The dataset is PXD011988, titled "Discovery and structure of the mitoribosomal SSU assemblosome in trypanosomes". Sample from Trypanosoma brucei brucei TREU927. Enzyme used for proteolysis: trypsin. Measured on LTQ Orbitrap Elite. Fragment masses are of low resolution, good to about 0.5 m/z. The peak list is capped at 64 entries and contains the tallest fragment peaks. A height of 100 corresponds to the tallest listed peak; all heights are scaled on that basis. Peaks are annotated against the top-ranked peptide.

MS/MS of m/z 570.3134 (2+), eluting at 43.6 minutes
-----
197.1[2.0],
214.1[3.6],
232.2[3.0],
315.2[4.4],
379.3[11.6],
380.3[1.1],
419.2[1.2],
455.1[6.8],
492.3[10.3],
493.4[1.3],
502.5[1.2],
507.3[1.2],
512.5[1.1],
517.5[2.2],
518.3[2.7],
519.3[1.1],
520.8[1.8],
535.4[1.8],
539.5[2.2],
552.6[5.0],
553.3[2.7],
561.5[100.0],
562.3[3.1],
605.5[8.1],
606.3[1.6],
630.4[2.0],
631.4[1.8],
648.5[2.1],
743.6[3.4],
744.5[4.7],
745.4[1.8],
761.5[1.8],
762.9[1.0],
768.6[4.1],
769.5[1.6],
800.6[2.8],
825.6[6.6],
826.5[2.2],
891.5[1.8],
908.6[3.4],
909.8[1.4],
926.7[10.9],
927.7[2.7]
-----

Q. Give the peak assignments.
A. y2 (232.2), y3 (379.3), y4 (492.3), y5 (605.5), y6 (768.6), y7 (825.6), y8 (926.7), b3 (315.2), b5 (535.4), b6 (648.5), b7 (761.5), b2-NH3 (197.1), b5-NH3 (518.3), b6-H2O (630.4), b7-H2O (743.6), b7-NH3 (744.5), p-H2O²⁺ (561.5), y3 iso1 (380.3), y4 iso1 (493.4), b5-NH3 iso1 (519.3), y5 iso1 (606.3), b7-NH3 iso1 (745.4), y6 iso1 (769.5), y7 iso1 (826.5), y8 iso1 (927.7)

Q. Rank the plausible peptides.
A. VNTGYLLFGR
Certainty: 0.99
Other candidates: n/a

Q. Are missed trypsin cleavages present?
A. There are none.

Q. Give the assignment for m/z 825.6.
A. The ion observed at m/z 825.6 is y7. It represents the last 7 residues (GYLLFGR), charge 1+.

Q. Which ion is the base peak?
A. For m/z 561.5, the assignment is p-H2O²⁺: the whole peptide after loss of water.